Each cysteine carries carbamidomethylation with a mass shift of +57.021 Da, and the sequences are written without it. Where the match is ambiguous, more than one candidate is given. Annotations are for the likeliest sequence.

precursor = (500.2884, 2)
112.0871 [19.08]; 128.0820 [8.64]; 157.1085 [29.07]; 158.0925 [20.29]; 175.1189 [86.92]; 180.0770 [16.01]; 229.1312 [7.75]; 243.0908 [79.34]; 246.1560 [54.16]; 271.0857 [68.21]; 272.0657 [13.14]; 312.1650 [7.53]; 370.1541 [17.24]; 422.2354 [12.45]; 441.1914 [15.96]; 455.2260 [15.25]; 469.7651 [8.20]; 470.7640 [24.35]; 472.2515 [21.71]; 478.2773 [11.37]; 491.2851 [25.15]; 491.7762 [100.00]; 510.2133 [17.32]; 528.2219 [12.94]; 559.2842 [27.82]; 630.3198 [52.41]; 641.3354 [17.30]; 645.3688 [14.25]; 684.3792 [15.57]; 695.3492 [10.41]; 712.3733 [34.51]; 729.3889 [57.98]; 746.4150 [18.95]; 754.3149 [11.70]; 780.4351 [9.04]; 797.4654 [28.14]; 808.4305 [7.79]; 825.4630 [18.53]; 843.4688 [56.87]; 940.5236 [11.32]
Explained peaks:
ion	m/z
y1	175.1189
y6	645.3688
y7	746.4150
y8	843.4688
y8++	422.2354
b6	641.3354
b7	712.3733
b8	825.4630
y1-H2O	157.1085
y1-NH3	158.0925
y7-NH3	729.3889
b6-H2O++	312.1650
b7-NH3	695.3492
b8-NH3	808.4305
a7	684.3792
a8	797.4654
parent-H2O++	491.2851
parent-NH3++	491.7762
imm R-NH3	112.0871
Assignment: RPTASQALR
Est. probability: 99%
Other candidates: none
Molecular formula: C41H74N16O13
Calculated mass: 998.5621 Da
Residues the ladder does not order: A4-Q6

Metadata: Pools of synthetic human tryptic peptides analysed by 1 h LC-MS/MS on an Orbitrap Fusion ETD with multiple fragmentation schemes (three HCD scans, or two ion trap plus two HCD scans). Peptides were fragmented with HCD. The sample consists of synthetic peptides.